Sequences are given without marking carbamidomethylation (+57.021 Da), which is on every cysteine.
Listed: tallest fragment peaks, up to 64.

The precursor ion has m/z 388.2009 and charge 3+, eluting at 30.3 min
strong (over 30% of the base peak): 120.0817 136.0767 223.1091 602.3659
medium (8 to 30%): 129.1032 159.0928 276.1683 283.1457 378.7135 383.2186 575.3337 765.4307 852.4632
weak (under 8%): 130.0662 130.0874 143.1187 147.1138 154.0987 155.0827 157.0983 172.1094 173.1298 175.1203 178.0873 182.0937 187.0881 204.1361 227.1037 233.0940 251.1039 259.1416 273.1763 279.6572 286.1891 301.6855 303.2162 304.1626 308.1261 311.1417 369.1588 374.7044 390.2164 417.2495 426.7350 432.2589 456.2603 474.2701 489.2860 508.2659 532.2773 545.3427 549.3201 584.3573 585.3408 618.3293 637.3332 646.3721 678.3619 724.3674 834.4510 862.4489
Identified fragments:
120.0817 imm. F
129.1032 y1-H2O
130.0874 y1-NH3
136.0767 imm. Y
147.1138 y1
223.1091 int(YS-CO)
233.0940 int(YS-H2O)
251.1039 int(YS)
273.1763 y4 2+
283.1457 a2
286.1891 y2-NH3
301.6855 y5 2+
303.2162 y2
308.1261 int(SYG)
311.1417 b2
374.7044 y6-NH3 2+
383.2186 y6 2+
426.7350 y7 2+
432.2589 y3
456.2603 int(GLER)
508.2659 y8 2+
545.3427 y4
584.3573 y5-H2O
585.3408 y5-NH3
602.3659 y5
765.4307 y6
834.4510 y7-H2O
852.4632 y7
Assignment: FYSYGLERK (99%)
Formula: C55H79N13O15
Precursor mass error: -0.8 ppm
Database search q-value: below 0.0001
Source protein: La-related protein 1-like (LOC113508673, A0A7E5X2W4)
Order not fixed by the main ion series: none

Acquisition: Taxonomy: Trichoplusia ni. Sample details: strain: High Five cells; material: purified recombinant human UBR4/KCMF1/CALM1 complex with copurified insect proteins; extract: HisTrap affinity and size-exclusion purification. Proteolysis was carried out with trypsin. The instrument was Orbitrap Exploris 480, and the fragmentation method was HCD.